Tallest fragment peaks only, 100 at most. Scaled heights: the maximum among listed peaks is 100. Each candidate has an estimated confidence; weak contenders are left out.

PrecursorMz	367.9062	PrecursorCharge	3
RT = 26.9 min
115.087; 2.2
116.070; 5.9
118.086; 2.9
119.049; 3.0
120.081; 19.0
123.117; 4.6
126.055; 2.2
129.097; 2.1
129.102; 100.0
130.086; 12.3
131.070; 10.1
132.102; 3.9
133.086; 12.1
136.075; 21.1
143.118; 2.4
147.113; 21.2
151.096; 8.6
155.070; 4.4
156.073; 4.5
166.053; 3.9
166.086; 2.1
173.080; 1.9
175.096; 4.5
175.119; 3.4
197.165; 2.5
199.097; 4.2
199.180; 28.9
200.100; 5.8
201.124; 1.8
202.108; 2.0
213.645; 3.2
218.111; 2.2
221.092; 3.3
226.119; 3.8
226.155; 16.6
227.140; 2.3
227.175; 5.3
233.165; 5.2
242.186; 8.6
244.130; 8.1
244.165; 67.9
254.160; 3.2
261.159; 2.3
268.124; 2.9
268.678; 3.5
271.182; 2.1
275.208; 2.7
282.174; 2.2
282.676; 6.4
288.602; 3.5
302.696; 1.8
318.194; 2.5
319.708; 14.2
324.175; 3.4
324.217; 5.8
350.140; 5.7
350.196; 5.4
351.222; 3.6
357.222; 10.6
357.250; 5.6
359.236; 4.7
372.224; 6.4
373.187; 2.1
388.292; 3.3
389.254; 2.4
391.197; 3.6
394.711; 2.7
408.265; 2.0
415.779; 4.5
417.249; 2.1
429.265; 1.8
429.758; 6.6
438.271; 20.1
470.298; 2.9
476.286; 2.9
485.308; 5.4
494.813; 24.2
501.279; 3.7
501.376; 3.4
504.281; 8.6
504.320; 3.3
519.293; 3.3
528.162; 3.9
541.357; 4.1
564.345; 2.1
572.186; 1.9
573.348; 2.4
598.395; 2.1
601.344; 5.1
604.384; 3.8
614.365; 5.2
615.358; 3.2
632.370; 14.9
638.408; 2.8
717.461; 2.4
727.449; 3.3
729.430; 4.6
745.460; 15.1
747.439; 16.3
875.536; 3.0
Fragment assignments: 120.081 -> Imm-F; 129.102 -> y1-H2O+; 130.086 -> y1-NH3+; 147.113 -> y1+; 199.180 -> a2+; 226.155 -> y2-H2O+; 227.140 -> y2-NH3+; 227.175 -> b2+; 244.165 -> y2+; 357.250 -> y3+; 372.224 -> int KDK; 389.254 -> int KFI; 391.197 -> int DKF; 429.265 -> y7-H2O++; 429.758 -> y7-NH3++; 438.271 -> y7++; 470.298 -> b4+; 485.308 -> int LKDK; 494.813 -> y8++; 504.281 -> int DKFI; 504.320 -> y4+; 519.293 -> int KDKF; 598.395 -> b5+; 717.461 -> a6+; 727.449 -> b6-H2O+; 729.430 -> y6-H2O+; 745.460 -> b6+; 747.439 -> y6+; 875.536 -> y7+
Possible peptides:
#1 LLKDKFIPK - 99%
Mods: none; Theoretical neutral mass: 1100.6958 Da; Intensity explained: 57%; Cleavages seen: 8 of 8; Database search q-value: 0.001; Neutral mass: 1100.697 Da; Order not shown by the fragments: none

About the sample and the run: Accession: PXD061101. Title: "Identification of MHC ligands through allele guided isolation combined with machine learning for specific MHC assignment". Organism: Homo sapiens. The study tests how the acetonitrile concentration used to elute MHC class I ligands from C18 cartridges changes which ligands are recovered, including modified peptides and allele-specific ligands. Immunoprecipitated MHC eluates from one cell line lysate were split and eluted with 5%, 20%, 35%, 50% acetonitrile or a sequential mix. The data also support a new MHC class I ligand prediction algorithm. The sample: strain: LP-1; material: cell line MHC class I immunopeptides; extract: 35% acetonitrile C18 elution. The peptides under study were measured in the absence of a protease digestion step. Setup: Q Exactive, HCD.